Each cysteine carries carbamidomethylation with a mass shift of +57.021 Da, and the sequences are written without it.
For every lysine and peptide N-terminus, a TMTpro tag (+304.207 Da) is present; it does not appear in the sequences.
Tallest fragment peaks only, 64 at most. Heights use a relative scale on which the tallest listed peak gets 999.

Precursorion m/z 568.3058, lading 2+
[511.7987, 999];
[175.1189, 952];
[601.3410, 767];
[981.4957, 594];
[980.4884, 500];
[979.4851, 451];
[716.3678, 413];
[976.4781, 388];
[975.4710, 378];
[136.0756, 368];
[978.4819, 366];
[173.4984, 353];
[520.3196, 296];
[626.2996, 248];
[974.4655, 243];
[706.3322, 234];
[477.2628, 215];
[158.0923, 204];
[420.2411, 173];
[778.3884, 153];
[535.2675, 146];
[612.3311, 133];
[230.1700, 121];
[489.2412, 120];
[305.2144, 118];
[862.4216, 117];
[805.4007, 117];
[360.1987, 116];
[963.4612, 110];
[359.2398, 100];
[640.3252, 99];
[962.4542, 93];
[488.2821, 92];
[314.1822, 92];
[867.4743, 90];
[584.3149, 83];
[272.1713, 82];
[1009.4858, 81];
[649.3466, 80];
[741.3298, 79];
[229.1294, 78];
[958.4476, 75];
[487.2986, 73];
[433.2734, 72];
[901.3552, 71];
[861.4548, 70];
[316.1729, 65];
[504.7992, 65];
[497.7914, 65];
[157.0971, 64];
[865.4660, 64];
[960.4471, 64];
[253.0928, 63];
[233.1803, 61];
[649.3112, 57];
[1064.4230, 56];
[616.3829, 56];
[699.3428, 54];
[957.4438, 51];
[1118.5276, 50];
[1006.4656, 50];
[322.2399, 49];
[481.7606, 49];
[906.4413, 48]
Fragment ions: 175.12: y1+, 487.30: y5+, 601.34: y6+, 716.37: y7+, 420.24: b1+, 535.27: b2+, 649.31: b3+, 706.33: b4+, 805.40: b5+, 862.42: b6+, 158.09: y1-NH3+, 314.18: y3-NH3+, 584.31: y6-NH3+, 699.34: y7-NH3+, 305.21: intact tag
Peptide: DDNGVGVR
Certainty: secure
PTMs: only the fixed ones
Elemental formula: C40[13C]7H79N13[15N]2O17
Theoretical neutral mass: 1134.5954 Da
Matched intensity: 30%
Cleavages seen: 7 of 7
Source protein: Sacsin (Sacs, D4A1D3)
Protein's organism: Rattus norvegicus
Order not fixed by the main ion series: none

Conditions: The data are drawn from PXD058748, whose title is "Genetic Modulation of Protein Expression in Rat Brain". organism=Rattus norvegicus. Conditions of this sample: material: whole brain. The protein sample was treated with trypsin for digestion. For these measurements the instrument was Orbitrap Fusion and fragmentation was done by HCD.